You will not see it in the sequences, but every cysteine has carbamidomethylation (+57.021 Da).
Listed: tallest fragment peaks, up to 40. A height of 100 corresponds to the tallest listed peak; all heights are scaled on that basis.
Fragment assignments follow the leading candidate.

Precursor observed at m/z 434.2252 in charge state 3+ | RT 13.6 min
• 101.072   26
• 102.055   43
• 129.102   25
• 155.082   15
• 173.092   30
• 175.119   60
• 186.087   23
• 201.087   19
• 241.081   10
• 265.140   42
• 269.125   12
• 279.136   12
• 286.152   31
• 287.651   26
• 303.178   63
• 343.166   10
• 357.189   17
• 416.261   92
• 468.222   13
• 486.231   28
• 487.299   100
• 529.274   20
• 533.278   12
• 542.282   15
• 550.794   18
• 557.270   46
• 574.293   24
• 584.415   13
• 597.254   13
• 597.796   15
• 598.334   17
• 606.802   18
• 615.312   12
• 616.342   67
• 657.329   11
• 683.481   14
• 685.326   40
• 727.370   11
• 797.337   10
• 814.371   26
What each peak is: imm. Q at 101.072, imm. E at 102.055, a2 at 173.092, y1 at 175.119, b2 at 201.087, b5^2 at 279.136, y2-NH3 at 286.152, y2 at 303.178, b6^2 at 343.166, b3 at 357.189, y3 at 416.261, b4-H2O at 468.222, b4 at 486.231, y4 at 487.299, a5 at 529.274, y9-NH3^2 at 542.282, y9^2 at 550.794, b5 at 557.270, y5-H2O at 598.334, y10-NH3^2 at 606.802, y10^2 at 615.312, y5 at 616.342, a6 at 657.329, b6 at 685.326, y6-NH3 at 727.370, b7-NH3 at 797.337, b7 at 814.371
What it could be:
#1 AEREAQEALQR, 99%
Elemental formula: C52H89N19O20 | Error: +0.5 ppm | Share of listed intensity explained: 78% | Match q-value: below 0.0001 | Precursor neutral mass: 1299.654 Da

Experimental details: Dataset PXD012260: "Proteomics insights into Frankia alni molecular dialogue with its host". Source species: Frankia alni ACN14a. Sample conditions: strain: ACN14a. Proteolytic enzyme: trypsin. MS instrument: Q Exactive.